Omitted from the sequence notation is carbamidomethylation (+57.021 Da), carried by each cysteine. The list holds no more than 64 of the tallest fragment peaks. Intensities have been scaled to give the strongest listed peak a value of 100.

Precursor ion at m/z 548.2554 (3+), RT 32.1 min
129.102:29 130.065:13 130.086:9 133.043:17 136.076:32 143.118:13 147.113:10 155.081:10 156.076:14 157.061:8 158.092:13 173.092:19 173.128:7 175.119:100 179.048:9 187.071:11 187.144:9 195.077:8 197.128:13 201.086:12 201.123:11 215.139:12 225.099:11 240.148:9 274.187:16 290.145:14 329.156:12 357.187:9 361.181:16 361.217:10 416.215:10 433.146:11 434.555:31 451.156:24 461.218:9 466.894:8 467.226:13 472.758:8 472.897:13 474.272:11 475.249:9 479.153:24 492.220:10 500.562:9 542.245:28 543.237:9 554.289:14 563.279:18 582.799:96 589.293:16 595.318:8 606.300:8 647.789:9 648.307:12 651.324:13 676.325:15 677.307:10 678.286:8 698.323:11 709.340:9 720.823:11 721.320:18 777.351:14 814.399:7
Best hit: [Gln->pyro-Glu]-QDDHGYISREFHR 0.99
PTMs: cyclisation to pyroglutamate on the N-terminus
Monoisotopic mass: 1641.7284 Da
Error: +9.7 ppm
Matched intensity: 41%
Taxon: Homo sapiens
Neutral mass: 1641.744 Da
Fragment matches: 136.076 imm Y, 158.092 y(1)-NH3, 175.119 y(1), 416.215 y(6)^2, 434.555 y(10)^3, 451.156 a(4), 472.758 y(7)^2, 472.897 y(11)^3, 479.153 b(4), 542.245 p-H2O^3, 554.289 y(8)^2, 582.799 y(9)^2, 651.324 y(10)^2, 814.399 y(6)-NH3

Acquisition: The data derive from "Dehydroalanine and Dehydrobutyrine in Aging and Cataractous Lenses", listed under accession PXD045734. Organism(s): Homo sapiens. The digestion used trypsin. Acquisition details: instrument Q Exactive, fragmentation HCD.